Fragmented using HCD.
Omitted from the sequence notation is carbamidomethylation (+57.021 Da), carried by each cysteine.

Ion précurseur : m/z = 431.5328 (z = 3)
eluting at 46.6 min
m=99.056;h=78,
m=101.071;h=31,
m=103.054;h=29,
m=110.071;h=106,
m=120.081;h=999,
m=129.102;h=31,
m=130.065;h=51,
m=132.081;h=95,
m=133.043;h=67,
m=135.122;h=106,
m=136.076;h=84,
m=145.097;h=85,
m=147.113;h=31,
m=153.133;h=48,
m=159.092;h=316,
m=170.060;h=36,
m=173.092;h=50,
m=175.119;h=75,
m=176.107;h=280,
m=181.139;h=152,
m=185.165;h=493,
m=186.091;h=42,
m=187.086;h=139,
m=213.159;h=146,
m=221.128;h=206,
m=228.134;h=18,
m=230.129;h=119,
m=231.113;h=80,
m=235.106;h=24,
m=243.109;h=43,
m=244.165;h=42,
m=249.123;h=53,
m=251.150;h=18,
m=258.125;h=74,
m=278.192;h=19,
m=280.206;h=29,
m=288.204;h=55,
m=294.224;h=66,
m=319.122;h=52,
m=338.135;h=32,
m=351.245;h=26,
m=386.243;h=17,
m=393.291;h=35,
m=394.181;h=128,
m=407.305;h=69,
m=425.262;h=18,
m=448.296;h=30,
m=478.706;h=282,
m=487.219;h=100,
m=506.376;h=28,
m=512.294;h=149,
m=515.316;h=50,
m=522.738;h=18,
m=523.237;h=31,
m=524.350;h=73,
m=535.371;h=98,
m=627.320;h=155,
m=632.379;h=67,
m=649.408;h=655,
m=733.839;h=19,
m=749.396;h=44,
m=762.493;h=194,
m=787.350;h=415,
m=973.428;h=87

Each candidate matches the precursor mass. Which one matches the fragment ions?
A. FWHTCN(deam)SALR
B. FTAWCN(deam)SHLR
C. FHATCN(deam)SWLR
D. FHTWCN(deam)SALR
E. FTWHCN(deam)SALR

The answer is B, FTAWCN(deam)SHLR.

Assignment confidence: secure
Matched peaks:
175.119 → y1
288.204 → y2
425.262 → y3
512.294 → y4
627.320 → y5
787.350 → y6
394.181 → y6 2+
973.428 → y7
487.219 → y7 2+
522.738 → y8 2+
249.123 → b2
478.706 → y7-NH3 2+
231.113 → b2-H2O
221.128 → a2
145.097 → int. TA-CO
173.092 → int. TA
230.129 → int. AW-CO
251.150 → int. HL
258.125 → int. AW
110.071 → immonium H
120.081 → immonium F
133.043 → immonium C(cam)
159.092 → immonium W